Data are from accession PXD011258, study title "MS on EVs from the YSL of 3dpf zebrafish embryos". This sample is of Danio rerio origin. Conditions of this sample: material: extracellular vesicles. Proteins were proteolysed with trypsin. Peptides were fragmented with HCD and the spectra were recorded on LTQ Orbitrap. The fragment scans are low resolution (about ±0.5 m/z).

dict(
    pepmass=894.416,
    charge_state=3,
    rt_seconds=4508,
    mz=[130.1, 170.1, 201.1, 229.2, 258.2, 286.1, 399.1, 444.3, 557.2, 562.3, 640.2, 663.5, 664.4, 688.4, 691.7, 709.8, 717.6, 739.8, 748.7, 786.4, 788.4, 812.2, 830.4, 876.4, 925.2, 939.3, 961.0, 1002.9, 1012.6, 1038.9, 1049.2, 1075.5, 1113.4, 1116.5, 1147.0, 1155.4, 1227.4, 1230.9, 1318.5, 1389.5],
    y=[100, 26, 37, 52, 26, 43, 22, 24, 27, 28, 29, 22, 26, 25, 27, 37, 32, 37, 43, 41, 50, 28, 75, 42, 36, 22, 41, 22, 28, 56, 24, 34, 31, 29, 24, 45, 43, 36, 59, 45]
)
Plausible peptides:
- VESGAW(diox)VGYEHASYQGHQFVLER, uncertain, 40%
- other, uncertain, 60%
Measured neutral mass: 2680.226 Da
Fragment annotation: y5 663.5, y9 1113.4, y9 2+ 557.2, y12 2+ 717.6, y13 2+ 786.4, y16 2+ 961.0, y19 2+ 1155.4, y21 2+ 1227.4, b2 229.2, b5 444.3, b12 1318.5, y3-H2O 399.1, a2 201.1